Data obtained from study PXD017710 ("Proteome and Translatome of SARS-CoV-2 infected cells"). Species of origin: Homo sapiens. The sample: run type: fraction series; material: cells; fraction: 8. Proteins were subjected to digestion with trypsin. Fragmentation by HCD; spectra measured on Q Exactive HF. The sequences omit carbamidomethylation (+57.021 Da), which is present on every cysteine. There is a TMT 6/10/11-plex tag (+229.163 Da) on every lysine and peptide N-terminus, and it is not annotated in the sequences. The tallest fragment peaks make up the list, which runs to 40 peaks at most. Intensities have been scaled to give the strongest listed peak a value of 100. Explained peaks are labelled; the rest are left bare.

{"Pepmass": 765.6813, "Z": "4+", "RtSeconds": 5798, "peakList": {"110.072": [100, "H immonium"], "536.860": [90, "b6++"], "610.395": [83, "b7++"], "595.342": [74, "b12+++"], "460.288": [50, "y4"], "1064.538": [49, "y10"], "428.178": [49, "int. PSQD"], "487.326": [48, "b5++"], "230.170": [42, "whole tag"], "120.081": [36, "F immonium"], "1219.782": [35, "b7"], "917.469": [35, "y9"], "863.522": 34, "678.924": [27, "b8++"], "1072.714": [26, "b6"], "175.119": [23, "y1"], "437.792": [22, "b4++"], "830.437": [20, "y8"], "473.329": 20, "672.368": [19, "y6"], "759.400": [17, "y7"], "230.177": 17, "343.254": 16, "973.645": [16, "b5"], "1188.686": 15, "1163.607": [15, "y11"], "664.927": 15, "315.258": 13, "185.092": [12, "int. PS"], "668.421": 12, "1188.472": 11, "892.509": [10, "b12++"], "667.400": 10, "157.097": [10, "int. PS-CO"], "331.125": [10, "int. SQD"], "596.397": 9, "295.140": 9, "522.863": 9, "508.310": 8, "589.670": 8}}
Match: KVTSVVFHPSQDLVFSASPDATIR (confidence 0.99)
PTMs: only the fixed ones
Elemental formula: C133[13C]8H225N33[15N]2O40
Monoisotopic mass: 3058.6857 Da
Share of listed intensity explained: 82%
Backbone bonds with an ion: 14 of 23
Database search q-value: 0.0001
Neutral mass: 3058.696 Da